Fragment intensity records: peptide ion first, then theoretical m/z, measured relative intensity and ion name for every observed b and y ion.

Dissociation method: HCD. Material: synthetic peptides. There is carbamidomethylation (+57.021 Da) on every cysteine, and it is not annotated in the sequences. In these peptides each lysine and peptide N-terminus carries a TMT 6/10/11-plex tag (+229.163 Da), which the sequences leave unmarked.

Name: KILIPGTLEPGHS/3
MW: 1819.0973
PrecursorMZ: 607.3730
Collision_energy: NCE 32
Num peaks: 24
243.109 32 y2
294.218 5 b1(2+)
300.130 7 y3
350.760 14 b2(2+)
397.183 79 y4
407.302 70 b3(2+)
447.719 7 y9(2+)
463.844 100 b4(2+)
512.370 1 b5(2+)
526.226 3 y5
540.881 7 b6(2+)
587.428 4 b1
591.405 41 b7(2+)
647.947 34 b8(2+)
700.512 3 b2
712.468 95 b9(2+)
760.994 4 b10(2+)
789.505 18 b11(2+)
797.379 2 y8
813.596 11 b3
894.432 13 y9
926.680 27 b4
1007.516 1 y10
1294.886 1 b8

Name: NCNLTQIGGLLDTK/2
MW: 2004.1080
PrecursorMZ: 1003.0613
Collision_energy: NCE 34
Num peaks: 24
344.213 16 b1
376.276 30 y1
477.323 100 y2
504.244 13 b2
592.350 22 y3
618.287 22 b3
705.434 15 y4
731.371 25 b4
818.518 4 y5
831.458 5 y13(2+)
832.418 27 b5
875.540 11 y6
932.561 59 y7
960.477 42 b6
1045.646 26 y8
1073.561 30 b7
1130.583 9 b8
1173.704 10 y9
1187.604 7 b9
1274.752 18 y10
1300.688 9 b10
1413.772 5 b11
1528.799 20 b12
1629.847 4 b13

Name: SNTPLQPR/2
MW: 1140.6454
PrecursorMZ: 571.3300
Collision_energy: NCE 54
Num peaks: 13
175.119 37 y1
272.172 41 y2
317.202 34 b1
400.230 4 y3
413.233 6 y7(2+)
431.245 68 b2
513.314 2 y4
532.293 100 b3
610.367 16 y5
629.346 3 b4
711.415 2 y6
742.430 5 b5
825.458 2 y7

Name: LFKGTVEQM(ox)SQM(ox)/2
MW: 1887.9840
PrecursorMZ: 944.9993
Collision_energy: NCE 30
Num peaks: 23
166.053 25 y1
294.112 23 y2
343.254 35 b1
381.144 24 y3
490.323 19 b2
528.179 11 y4
552.863 19 b6(2+)
617.384 50 b7(2+)
656.238 9 y5
681.413 81 b8(2+)
754.931 60 b9(2+)
785.280 4 y6
798.447 48 b10(2+)
847.581 33 b3
862.476 100 b11(2+)
1005.650 25 b5
1042.418 4 y9
1104.718 42 b6
1233.761 60 b7
1361.819 45 b8
1399.676 4 y10
1508.855 13 b9
1546.744 5 y11

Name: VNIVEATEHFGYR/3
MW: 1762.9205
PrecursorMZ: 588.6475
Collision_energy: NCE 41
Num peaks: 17
175.119 21 y1
329.239 15 b1
340.169 12 y5(2+)
395.204 19 y3
443.282 96 b2
542.272 53 y4
556.366 100 b3
655.434 36 b4
679.331 40 y5
784.477 38 b5
808.374 17 y6
855.514 10 b6
909.421 20 y7
956.561 8 b7
980.458 15 y8
1109.501 22 y9
1208.569 7 y10

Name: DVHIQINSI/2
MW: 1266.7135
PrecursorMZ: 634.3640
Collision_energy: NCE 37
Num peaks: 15
110.071 8 immonium H
132.102 2 y1
219.134 6 y2
333.177 3 y3
345.197 15 b1
347.708 28 b4(2+)
411.737 100 b5(2+)
444.266 30 b2
468.279 11 b6(2+)
525.301 8 b7(2+)
568.817 3 b8(2+)
581.324 94 b3
694.409 34 b4
822.467 14 b5
935.551 1 b6

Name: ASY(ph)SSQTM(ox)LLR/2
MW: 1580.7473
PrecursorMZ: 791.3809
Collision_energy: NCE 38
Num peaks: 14
175.119 100 y1
288.203 18 y2
301.207 60 b1
388.239 21 b2
401.287 19 y3
548.323 1 y4
631.269 8 b3
649.370 2 y5
718.301 14 b4
805.333 15 b5
933.392 13 b6
1034.439 5 b7
1294.559 2 b9
1407.643 3 b10

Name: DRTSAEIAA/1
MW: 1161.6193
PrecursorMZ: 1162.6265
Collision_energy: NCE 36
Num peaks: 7
345.197 32 b1
501.298 24 b2
760.415 13 b5
818.437 100 y8
889.458 69 b6
1002.542 13 b7
1073.579 21 b8

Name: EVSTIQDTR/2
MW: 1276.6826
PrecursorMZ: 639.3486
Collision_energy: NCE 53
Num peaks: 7
175.119 55 y1
276.167 100 y2
359.213 44 b1
391.194 1 y3
458.281 13 b2
545.313 14 b3
646.361 7 b4

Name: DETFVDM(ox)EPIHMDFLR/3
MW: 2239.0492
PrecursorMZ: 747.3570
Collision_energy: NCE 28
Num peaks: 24
175.119 28 y1
288.203 4 y2
345.197 12 b1
409.703 64 y6(2+)
435.271 56 y3
474.240 12 b2
514.771 100 y8(2+)
550.298 24 y4
575.287 24 b3
579.292 4 y9(2+)
652.810 52 y10(2+)
681.339 56 y5
710.323 8 y11(2+)
722.356 92 b4
780.366 24 b11(2+)
818.398 52 y6
821.424 56 b5
845.886 8 b12(2+)
903.400 24 b13(2+)
931.482 16 y7
936.451 96 b6
1028.535 64 y8
1033.476 8 b15(2+)
1212.529 24 b8

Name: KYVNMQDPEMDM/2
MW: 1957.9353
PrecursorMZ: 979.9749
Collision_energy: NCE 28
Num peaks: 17
265.085 2 y2
396.126 3 y3
587.428 4 b1
611.855 8 b6(2+)
622.221 21 y5
669.368 100 b7(2+)
717.894 3 b8(2+)
737.248 3 y6
750.491 2 b2
782.416 31 b9(2+)
847.936 13 b10(2+)
849.560 4 b3
905.449 32 b11(2+)
963.603 3 b4
1094.643 3 b5
1222.702 5 b6
1337.729 16 b7

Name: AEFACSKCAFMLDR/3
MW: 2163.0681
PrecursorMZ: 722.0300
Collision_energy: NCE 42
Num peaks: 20
175.119 100 y1
290.146 7 y2
301.207 27 b1
403.230 7 y3
430.250 38 b2
534.270 7 y4
577.318 24 b3
626.842 11 b7(2+)
635.336 2 y8(2+)
648.355 18 b4
678.852 1 y9(2+)
681.339 5 y5
706.857 13 b8(2+)
742.376 11 b9(2+)
752.376 6 y6
794.386 2 y11(2+)
808.386 8 b5
815.910 6 b10(2+)
867.920 2 y12(2+)
895.418 4 b6

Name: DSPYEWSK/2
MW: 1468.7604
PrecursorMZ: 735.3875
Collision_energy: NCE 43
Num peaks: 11
345.197 100 b1
376.276 32 y1
432.229 39 b2
463.308 32 y2
529.282 6 b3
649.387 24 y3
692.345 17 b4
778.430 12 y4
821.388 29 b5
1007.467 4 b6
1038.546 10 y6